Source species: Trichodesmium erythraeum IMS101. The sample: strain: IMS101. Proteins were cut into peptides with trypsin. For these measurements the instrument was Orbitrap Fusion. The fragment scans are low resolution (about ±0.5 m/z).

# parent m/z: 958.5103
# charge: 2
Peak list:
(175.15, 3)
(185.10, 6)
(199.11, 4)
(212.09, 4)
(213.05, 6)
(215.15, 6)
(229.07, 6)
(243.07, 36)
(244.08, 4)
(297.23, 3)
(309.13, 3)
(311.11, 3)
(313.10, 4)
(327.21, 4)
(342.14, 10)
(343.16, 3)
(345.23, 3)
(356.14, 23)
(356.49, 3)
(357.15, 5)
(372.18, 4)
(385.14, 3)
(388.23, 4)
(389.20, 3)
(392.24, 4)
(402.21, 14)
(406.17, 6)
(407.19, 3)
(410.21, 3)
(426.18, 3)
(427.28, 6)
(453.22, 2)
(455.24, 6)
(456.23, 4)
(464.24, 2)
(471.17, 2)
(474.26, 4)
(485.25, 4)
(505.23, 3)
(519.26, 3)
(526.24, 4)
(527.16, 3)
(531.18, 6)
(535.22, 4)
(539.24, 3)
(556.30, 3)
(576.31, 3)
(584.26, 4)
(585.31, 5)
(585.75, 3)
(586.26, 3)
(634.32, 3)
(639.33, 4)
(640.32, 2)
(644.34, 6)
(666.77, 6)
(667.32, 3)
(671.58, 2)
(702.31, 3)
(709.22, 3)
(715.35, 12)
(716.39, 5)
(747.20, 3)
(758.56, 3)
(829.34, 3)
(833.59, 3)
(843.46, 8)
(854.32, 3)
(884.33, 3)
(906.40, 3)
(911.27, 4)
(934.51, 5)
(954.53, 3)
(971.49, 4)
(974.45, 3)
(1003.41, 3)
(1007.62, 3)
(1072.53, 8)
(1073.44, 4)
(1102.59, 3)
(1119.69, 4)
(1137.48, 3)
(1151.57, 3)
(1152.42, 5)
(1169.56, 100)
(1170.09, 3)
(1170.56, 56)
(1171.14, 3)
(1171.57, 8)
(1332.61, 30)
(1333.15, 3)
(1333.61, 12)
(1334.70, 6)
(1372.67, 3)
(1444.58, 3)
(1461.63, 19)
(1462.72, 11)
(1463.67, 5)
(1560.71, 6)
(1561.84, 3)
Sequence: LELVEYPTQQALEGGLR
Assignment confidence: 0.99
Calculated mass: 1915.0051 Da
Error: +0.5 ppm
Intensity explained: 50%
Backbone bonds with an ion: 14 of 16
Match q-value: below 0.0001
Source protein: Putative multicomponent Na+:H+ antiporter subunit B (Tery_1619, Q115C6)
Position in protein: 116-132
Species: Trichodesmium erythraeum
Precursor neutral mass: 1915.006 Da
Stretches of unproven order: L1-E2, G15-L16
Explained peaks: y1 +R = 175.15, y3 +GL = 345.23, y4 +G = 402.21, y5 +E = 531.18, y6 +L = 644.34, y7 +A = 715.35, y8 +Q = 843.46, y9 +Q = 971.49, y10 +T = 1072.53, y11 +P = 1169.56, y12 +Y = 1332.61, y13 +E = 1461.63, y14 +V = 1560.71, b2 +LE = 243.07, b3 +L = 356.14, b4 +V = 455.24, b5 +E = 584.26, y3-H2O = 327.21, y4-NH3 = 385.14, y9-NH3 = 954.53, y11-H2O = 1151.57, a2 = 215.15, a4 = 427.28, a5 = 556.30, y7 isotope = 716.39, y13 isotope = 1462.72, y14 isotope = 1561.84